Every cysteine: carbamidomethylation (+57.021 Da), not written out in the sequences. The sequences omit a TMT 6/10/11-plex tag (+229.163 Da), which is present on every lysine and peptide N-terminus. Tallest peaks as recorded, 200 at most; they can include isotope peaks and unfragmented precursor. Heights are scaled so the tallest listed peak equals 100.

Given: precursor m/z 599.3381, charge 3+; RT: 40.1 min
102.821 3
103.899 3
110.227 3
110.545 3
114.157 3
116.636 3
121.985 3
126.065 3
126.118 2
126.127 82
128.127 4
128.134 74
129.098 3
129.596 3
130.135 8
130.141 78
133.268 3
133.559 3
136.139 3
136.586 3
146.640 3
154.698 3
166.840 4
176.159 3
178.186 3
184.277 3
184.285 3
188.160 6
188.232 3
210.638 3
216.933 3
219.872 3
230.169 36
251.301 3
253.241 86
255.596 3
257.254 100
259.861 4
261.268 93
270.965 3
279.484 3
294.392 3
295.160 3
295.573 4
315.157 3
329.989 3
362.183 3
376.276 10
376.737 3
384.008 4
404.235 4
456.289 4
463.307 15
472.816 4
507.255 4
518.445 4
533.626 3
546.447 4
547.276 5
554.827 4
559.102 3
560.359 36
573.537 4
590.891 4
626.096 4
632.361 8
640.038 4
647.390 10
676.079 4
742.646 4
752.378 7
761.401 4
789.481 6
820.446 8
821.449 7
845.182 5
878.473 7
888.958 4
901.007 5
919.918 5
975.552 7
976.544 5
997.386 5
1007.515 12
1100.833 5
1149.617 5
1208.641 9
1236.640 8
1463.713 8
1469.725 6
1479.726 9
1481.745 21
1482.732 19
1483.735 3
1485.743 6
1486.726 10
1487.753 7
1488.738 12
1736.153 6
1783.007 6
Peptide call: KSDEGSSSPSK
P(correct): 0.99
Formula: C67[13C]12H133N16[15N]3O27; Monoisotopic mass: 1794.9932 Da; Precursor error: -0.4 ppm; Explained intensity: 39%; Bond coverage: 7 of 10; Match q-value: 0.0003; Protein match: Lethal(2) giant larvae protein (MGAL_10B072131, A0A8B6C4P6); Position in protein: 400-410; Protein's organism: Mytilus galloprovincialis; Precursor neutral mass: 1794.992 Da
Identified fragments: y1 +K 376.28 | y2 +S 463.31 | y3 +P 560.36 | y4 +S 647.39 | y7 +GSS 878.47 | y8 +E 1007.52 | b3 +KSD 789.48 | b5 +EG 975.55 | b7 +SS 1149.62 | b8 +S 1236.64 | a8 1208.64 | cleaved tag 230.17 | reporter 126.12 | reporter 126.13 | reporter 128.13 | reporter 128.13 | reporter 130.14 | reporter 130.14

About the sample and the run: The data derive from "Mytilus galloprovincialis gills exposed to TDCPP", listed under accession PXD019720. Origin (species): Mytilus galloprovincialis. Recorded for this sample: run type: fraction series; material: gills; mixed conditions: control, solvent control (acetone) and TDCPP 10 µg/L at 7 and 28 days; extract: high pH reversed-phase peptide fraction; fraction: fraction 4. Digestion of the proteins employed trypsin. Recorded on LTQ Orbitrap Elite.